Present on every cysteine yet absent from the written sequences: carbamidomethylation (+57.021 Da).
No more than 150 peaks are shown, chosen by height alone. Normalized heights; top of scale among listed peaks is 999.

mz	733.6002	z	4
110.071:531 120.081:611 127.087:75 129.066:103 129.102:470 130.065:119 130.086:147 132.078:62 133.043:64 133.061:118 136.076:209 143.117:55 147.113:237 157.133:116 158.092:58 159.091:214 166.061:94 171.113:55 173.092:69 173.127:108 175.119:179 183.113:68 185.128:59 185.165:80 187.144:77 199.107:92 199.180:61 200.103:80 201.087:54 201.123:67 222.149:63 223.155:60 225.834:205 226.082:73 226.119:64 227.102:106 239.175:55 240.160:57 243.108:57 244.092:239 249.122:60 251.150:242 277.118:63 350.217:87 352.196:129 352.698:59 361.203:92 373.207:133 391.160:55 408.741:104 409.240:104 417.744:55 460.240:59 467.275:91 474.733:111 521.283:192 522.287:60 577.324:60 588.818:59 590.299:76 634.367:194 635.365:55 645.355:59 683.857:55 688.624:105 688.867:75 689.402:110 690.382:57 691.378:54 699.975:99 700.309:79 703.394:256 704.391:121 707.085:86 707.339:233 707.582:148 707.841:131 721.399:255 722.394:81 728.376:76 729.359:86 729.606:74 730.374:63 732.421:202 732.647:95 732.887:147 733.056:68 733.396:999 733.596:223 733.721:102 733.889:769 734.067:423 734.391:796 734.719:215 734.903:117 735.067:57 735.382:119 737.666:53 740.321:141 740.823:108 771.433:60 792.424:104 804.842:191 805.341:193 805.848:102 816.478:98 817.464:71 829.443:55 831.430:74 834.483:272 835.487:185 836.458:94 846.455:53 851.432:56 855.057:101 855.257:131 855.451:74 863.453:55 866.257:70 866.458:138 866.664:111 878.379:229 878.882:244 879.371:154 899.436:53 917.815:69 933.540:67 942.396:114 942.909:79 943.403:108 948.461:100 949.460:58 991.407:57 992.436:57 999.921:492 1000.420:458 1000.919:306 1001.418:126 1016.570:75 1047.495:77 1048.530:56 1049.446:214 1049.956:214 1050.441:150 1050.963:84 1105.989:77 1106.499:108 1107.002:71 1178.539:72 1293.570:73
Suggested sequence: IHVGNISLVDQFEWDMSEKENSPEK (very strong, 99%)
Modified residues: none | Theoretical neutral mass: 2930.3756 Da | Precursor mass error: -1.3 ppm | Bonds covered: 18 of 24 | Source protein: SWI/SNF-related matrix-associated actin-dependent regulator of chromatin subfamily B member 1 (SMARCB1, Q12824) | Protein's organism: Homo sapiens | Observed mass: 2930.372 Da | Residues the ladder does not order: I1-H2, G4-N5, S17-E18, K19-N21, P23-E24
What each peak is: 110.071: imm(H), 120.081: imm(F), 129.102: y1-H2O, 130.086: y1-NH3, 147.113: y1, 159.091: imm(W), 173.127: internal-IS-CO, 183.113: internal-IS-H2O, 199.107: internal-PE-CO, 201.123: internal-IS, 223.155: a2, 227.102: internal-PE, 244.092: internal-DQ, 249.122: internal-FE-CO, 251.150: b2, 277.118: internal-FE, 350.217: b3, 352.196: b7-H2O²⁺, 352.698: b7-H2O²⁺ M+1, 361.203: b7²⁺, 373.207: y3, 391.160: internal-DQF, 408.741: b8-H2O²⁺, 409.240: b8-H2O²⁺ M+1, 417.744: b8²⁺, 460.240: y4, 467.275: b9²⁺, 521.283: b5, 522.287: b5 M+1, 588.818: b11²⁺, 634.367: b6, 699.975: y17³⁺, 700.309: y17³⁺ M+1, 703.394: b7-H2O, 721.399: b7, 733.596: p⁴⁺, 737.666: y18³⁺, 740.321: y12²⁺, 740.823: y12²⁺ M+1, 804.842: y13²⁺, 805.341: y13²⁺ M+1, 805.848: y13²⁺ M+2, 816.478: b8-H2O, 817.464: b8-NH3, 831.430: y7, 834.483: b8, 835.487: b8 M+1, 878.379: y14²⁺, 878.882: y14²⁺ M+1, 933.540: b9, 942.396: y15²⁺, 991.407: y16-NH3²⁺, 999.921: y16²⁺, 1000.420: y16²⁺ M+1, 1000.919: y16²⁺ M+2, 1001.418: y16²⁺ M+3, 1047.495: y9, 1049.446: y17²⁺, 1049.956: y17²⁺ M+1, 1105.989: y18²⁺, 1106.499: y18²⁺ M+1, 1107.002: y18²⁺ M+2, 1178.539: y10, 1293.570: y11

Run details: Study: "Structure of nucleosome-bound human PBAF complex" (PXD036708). The sample was prepared from Homo sapiens. The sample: strain: Expi293F; material: purified recombinant PBAF complex bound to acetylated nucleosome; treatment: DSS cross-linking with ADP-BeF3. Digestion protease: trypsin. Instrument: Q Exactive (fragmentation by HCD).